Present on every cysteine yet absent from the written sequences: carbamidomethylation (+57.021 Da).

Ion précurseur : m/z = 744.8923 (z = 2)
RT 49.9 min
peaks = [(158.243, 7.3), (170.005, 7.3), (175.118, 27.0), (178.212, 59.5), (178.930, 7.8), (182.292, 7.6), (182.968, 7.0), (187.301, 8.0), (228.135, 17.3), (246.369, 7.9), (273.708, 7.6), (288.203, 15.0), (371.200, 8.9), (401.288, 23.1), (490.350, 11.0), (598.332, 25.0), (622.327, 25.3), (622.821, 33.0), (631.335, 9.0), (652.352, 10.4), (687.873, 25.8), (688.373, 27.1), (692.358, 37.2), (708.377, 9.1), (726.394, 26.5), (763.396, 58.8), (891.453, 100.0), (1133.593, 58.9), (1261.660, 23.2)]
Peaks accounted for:
* 175.12 = y1 +R
* 288.20 = y2 +I
* 401.29 = y3 +L
* 692.36 = y5 +CM
* 763.40 = y6 +A
* 891.45 = y7 +Q
* 1133.59 = y8 +K[+114.0429]
* 1261.66 = y9 +Q
* 631.34 = y9++
* 228.14 = b3 +AGV
* 598.33 = b5 +QK[+114.0429]
* 726.39 = b6 +Q
* 622.82 = y9-NH3++
* 708.38 = b6-H2O
Sequences that fit:
1. AGVQK[+114.0429]QACMLIR - 0.99
Mods: a diglycine remnant of ubiquitin on K5; Molecular formula: C61H109N21O18S2; Theoretical neutral mass: 1487.7701 Da; Precursor mass error: -0.0 ppm; Share of listed intensity explained: 67%; Bonds covered: 8 of 11; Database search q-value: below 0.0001; Order not shown by the fragments: A1-V3, C8-M9

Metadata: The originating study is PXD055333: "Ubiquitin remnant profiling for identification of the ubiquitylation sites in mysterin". The sample comes from Homo sapiens. Experimental condition: strain: HEK293T; material: cells; genotype: mysterin RING finger mutant (H4014N) overexpression; extract: K-ε-GG ubiquitin remnant peptide enrichment. Digestion was done with trypsin. Tandem mass spectra were obtained on Orbitrap Fusion Lumos by means of HCD fragmentation.